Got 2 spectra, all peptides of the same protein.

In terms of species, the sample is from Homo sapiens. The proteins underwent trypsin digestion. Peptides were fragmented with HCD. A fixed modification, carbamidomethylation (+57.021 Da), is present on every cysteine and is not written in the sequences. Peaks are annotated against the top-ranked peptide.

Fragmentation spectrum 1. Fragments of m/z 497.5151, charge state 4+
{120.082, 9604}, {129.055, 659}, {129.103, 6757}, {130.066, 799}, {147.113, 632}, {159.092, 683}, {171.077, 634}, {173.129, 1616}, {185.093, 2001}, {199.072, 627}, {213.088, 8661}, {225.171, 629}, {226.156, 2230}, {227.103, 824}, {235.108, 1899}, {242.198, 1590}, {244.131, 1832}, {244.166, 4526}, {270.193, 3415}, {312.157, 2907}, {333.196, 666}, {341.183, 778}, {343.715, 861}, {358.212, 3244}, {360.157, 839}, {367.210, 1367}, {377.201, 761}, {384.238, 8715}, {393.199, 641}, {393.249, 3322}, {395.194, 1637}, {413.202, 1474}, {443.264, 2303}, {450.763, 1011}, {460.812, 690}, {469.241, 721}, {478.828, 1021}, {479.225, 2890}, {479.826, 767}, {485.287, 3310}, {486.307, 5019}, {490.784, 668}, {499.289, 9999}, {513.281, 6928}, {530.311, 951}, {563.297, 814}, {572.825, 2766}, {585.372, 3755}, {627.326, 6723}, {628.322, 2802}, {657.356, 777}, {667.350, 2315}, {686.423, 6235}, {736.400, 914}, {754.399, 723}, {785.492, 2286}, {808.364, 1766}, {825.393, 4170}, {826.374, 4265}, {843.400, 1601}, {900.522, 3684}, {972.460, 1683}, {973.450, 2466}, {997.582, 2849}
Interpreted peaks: imm. F (120.082); y1-H2O (129.103); y1 (147.113); internal-PD-CO (185.093); internal-PD (213.088); y2-H2O (226.156); a2 (242.198); y2 (244.166); b2 (270.193); internal-PDV (312.157); y9+++ (333.196); y3-NH3 (341.183); y6++ (343.715); y3 (358.212); internal-DFP (360.157); b3-NH3 (367.210); b3 (384.238); y7++ (393.249); b7-H2O++ (413.202); internal-TVKN (443.264); y8++ (450.763); a4 (485.287); y4 (486.307); y9++ (499.289); b4 (513.281); y10++ (572.825); y5 (585.372); b5 (627.326); y6 (686.423); y7 (785.492); b7-H2O (825.393); b7-NH3 (826.374); b7 (843.400); y8 (900.522); b8-H2O (972.460); b8-NH3 (973.450); y9 (997.582)
Match: RLNENTDFPDVTVKNPK
Assignment confidence: 99%
Competing matches: none in contention

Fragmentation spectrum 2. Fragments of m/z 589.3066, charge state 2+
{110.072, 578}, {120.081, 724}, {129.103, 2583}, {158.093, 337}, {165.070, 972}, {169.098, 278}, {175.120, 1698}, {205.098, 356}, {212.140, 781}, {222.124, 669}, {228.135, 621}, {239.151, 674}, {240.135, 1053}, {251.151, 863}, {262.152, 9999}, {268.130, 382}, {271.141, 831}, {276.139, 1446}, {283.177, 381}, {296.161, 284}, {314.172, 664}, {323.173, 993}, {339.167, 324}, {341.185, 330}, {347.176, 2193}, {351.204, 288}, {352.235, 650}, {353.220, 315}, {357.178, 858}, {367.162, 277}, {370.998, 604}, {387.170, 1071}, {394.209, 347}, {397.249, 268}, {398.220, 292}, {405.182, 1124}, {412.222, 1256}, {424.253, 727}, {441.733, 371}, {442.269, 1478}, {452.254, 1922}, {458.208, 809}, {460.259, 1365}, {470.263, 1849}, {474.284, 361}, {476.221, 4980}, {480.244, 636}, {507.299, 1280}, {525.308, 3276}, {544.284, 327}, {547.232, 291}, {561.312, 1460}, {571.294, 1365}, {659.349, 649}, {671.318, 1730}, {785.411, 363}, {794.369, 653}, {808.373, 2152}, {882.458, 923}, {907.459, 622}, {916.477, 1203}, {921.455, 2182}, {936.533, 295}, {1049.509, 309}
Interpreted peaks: imm. H (110.072); imm. F (120.081); y1-NH3 (158.093); y1 (175.120); b2-H2O (239.151); b2-NH3 (240.135); y2 (262.152); b3-H2O (352.235); b3-NH3 (353.220); internal-LHF (398.220); b4 (507.299); internal-HFFD (547.232); y5 (671.318); y6 (808.373); b7 (916.477); y7 (921.455); y8 (1049.509)
Match: KQLHFFDSR
Assignment confidence: 90%
Competing matches: none in contention

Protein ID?
Solute carrier organic anion transporter family member 6A1 (SLCO6A1, Q86UG4).

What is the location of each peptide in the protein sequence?
KQLHFFDSR (351-359), RLNENTDFPDVTVKNPK (694-710).

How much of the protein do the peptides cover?
4% of the protein: 26 of 719 residues.